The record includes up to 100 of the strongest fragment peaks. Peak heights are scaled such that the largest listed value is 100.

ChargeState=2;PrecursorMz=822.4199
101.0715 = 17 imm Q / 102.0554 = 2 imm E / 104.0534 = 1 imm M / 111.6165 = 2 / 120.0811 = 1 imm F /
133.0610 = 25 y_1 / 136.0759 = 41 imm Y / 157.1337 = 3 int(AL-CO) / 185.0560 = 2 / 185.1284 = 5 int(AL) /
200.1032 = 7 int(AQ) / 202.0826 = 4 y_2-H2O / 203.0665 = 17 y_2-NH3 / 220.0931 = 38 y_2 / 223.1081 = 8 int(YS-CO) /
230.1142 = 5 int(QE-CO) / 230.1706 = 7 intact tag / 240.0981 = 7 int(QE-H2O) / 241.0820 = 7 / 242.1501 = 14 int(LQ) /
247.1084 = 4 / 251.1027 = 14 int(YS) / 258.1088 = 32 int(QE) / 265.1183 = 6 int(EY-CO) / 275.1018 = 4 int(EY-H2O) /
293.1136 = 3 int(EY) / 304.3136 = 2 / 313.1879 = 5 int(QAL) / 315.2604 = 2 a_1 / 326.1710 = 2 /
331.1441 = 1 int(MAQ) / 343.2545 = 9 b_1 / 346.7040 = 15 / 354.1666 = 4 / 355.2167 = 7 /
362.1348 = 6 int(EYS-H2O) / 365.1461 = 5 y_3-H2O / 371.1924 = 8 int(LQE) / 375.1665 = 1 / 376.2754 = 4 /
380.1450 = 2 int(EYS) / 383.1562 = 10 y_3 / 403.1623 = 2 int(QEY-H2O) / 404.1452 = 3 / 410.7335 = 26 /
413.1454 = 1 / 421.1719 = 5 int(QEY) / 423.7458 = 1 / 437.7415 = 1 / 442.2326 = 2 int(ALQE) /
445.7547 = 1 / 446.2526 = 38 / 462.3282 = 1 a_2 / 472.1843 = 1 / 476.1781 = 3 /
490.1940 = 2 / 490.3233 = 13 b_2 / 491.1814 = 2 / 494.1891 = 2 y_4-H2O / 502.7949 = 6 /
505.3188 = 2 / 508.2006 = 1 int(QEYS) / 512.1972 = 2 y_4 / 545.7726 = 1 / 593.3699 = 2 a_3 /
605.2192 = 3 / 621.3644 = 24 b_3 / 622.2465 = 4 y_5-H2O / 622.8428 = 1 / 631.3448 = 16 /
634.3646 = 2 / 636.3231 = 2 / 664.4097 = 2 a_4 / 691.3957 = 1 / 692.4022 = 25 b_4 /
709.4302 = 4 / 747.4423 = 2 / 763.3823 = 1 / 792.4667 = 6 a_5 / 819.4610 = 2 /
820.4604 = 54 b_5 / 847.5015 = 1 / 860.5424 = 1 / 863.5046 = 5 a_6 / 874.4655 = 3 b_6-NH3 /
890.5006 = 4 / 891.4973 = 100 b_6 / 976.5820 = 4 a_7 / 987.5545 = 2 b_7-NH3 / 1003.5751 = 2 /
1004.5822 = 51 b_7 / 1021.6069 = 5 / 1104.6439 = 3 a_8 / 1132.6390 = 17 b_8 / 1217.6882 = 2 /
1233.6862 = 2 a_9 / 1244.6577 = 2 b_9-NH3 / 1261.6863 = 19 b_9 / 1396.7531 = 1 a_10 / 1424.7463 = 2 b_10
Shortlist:
- [TMT6plex]-LFMAQALQEYSN | 99%
Modifications: a TMT 6/10/11-plex tag on the N-terminus
Chemical formula: C71[13C]4H115N16[15N]O22S
Calculated monoisotopic mass: 1642.8228 Da
Error: +1.5 ppm
Cleavages seen: 11 of 11
Neutral mass: 1642.825 Da
Order not shown by the fragments: none

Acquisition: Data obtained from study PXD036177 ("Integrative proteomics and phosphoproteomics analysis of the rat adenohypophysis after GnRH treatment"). Origin (species): Rattus norvegicus. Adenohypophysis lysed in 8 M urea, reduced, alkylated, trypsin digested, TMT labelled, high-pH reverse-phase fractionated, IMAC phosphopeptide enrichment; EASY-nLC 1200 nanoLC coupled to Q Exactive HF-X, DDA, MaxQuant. Recorded for this sample: material: adenohypophysis; multiplexed conditions: negative control and GnRH (gonadorelin) treated. The digest was prepared with trypsin. MS2 fragmentation method: HCD.